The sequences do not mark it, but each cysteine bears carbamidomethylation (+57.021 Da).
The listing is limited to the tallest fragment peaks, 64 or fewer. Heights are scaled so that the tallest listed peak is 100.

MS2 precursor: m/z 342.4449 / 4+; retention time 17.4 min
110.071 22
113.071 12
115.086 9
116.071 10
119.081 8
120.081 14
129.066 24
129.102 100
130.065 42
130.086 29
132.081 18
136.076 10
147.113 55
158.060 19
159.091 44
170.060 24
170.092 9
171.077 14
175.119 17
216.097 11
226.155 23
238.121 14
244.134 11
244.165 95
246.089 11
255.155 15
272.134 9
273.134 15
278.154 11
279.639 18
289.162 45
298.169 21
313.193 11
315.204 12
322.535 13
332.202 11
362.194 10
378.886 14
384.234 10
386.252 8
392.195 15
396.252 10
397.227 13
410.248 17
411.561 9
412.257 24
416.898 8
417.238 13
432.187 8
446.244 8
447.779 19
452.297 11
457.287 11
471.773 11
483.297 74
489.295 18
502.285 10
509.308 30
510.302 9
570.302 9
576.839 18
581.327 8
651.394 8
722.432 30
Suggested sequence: TNWATRKPPAPK, probability 0.99
Modifications: none; Elemental formula: C62H99N19O16; Error: -0.9 ppm; Intensity explained: 45%; Cleavages seen: 8 of 11; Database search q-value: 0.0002; Observed mass: 1365.750 Da; Stretches of unproven order: T1-N2, T5-K7
Peak annotations: 129.102 (y1-H2O) | 130.086 (y1-NH3) | 147.113 (y1) | 159.091 (immonium W) | 216.097 (b2) | 226.155 (y2-H2O) | 244.165 (y2) | 255.155 (y5 2+) | 315.204 (y3) | 322.535 (y9 3+) | 386.252 (internal-TRK) | 412.257 (y4) | 447.779 (y8 2+) | 457.287 (internal-ATRK) | 483.297 (y9 2+) | 509.308 (y5)

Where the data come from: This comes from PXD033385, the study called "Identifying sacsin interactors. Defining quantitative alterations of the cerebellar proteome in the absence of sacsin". The study covers Homo sapiens and Mus musculus. Proteolysis: trypsin. Fragmentation mode: HCD.